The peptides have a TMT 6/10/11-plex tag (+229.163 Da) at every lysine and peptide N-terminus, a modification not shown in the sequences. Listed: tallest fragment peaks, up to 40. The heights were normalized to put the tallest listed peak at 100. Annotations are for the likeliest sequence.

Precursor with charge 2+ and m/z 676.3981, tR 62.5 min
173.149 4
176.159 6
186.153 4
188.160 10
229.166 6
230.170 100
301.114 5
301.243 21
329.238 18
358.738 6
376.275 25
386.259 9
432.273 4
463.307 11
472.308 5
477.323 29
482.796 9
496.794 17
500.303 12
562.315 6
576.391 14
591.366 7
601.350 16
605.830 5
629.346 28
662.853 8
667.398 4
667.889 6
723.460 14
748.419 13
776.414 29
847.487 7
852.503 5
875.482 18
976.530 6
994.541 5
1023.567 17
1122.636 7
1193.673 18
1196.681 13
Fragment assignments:
230.170: cleaved tag
301.114: internal-GNE
301.243: a1+
329.238: b1+
376.275: y1+
386.259: b2+
472.308: a3+
477.323: y2+
500.303: b3+
576.391: y3+
601.350: a4+
629.346: b4+
667.398: parent-H2O++
667.889: parent-NH3++
723.460: y4+
748.419: a5+
776.414: b5+
847.487: a6+
852.503: y5+
875.482: b6+
976.530: b7+
1023.567: y7+
Sequence: VGNEFVTK [99%]
Modifications: only the fixed ones
Molecular formula: C56[13C]8H104N12[15N]2O17
Precursor mass error: -7.1 ppm
Share of listed intensity explained: 73%
Bond coverage: 7 of 7
Measured neutral mass: 1350.782 Da

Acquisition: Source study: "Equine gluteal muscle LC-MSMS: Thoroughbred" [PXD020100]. Biological source: Equus caballus. Snap-frozen gluteus medius lysed in RIPA with protease inhibitors, FASP trypsin digestion, TMT11 labelling, fractionation, 125 min PepMap RSLC nanoLC, Q Exactive HF-X, top-20 HCD (120k MS1, 45k MS2). Sample details: strain: Thoroughbred; material: gluteus medius muscle; mixed groups: 5 RER-susceptible and 5 control horses in one TMT11 multiplex. Protease used: trypsin.